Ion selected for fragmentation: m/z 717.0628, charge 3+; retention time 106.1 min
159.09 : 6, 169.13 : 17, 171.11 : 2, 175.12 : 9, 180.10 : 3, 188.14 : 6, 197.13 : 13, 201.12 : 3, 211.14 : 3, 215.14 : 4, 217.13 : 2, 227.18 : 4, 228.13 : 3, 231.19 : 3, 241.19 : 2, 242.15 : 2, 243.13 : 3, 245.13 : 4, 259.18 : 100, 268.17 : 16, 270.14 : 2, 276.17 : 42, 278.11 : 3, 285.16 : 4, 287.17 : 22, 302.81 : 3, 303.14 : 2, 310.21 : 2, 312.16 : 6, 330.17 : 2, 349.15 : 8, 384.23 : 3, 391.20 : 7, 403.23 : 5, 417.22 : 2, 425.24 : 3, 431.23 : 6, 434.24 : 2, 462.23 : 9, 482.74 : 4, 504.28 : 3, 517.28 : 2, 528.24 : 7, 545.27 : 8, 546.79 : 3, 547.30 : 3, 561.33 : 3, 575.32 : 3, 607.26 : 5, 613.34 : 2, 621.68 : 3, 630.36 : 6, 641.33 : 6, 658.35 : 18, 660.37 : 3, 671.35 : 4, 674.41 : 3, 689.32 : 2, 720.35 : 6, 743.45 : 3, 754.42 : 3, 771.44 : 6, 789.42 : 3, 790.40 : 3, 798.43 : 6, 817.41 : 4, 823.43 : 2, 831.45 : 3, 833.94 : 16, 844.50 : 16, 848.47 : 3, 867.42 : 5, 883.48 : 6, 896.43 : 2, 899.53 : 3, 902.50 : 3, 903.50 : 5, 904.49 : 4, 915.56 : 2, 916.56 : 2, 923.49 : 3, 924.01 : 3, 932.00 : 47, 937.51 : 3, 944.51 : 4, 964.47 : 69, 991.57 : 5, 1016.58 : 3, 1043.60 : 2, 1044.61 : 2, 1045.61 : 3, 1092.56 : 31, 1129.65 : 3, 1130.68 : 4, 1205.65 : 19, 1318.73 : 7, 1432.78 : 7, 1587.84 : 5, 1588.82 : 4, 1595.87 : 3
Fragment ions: 175.12 = y1, 276.17 = y2, 391.20 = y3, 607.26 = y5, 720.35 = y6, 867.42 = y7, 964.47 = y8, 482.74 = y8^2, 1092.56 = y9, 546.79 = y9^2, 1205.65 = y10, 1318.73 = y11, 1432.78 = y12, 798.43 = y13^2, 833.94 = y14^2, 883.48 = y15^2, 932.00 = y16^2, 287.17 = b2, 384.23 = b3, 831.45 = b7, 944.51 = b8, 937.51 = b16^2, 789.42 = y13-18^2, 923.49 = y16-17^2, 259.18 = a2, 169.13 = int(PV-28), 171.11 = int(VA), 197.13 = int(PV), 201.12 = int(LS), 217.13 = int(FP-28), 227.18 = int(LI), 228.13 = int(NL), 245.13 = int(FP), 268.17 = int(PVA), 278.11 = int(YN), 312.16 = int(LSE-18), 330.17 = int(LSE), 349.15 = int(AYN), 431.23 = int(PVAY), 462.23 = int(AYNL), 504.28 = int(YNLI), 545.27 = int(PVAYN), 658.35 = int(PVAYNL)
Peptide candidates:
1) [+26.0157]-LFPVAYNLIKPFLSEDTR [0.80]
2) none of these [0.20]

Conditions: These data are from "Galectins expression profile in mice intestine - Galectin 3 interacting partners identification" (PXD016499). Taxonomy: Mus musculus. The sample: strain: C57BL/6; material: jejunum enterocytes. The protein sample was treated with trypsin for digestion. Ions fragmented via HCD.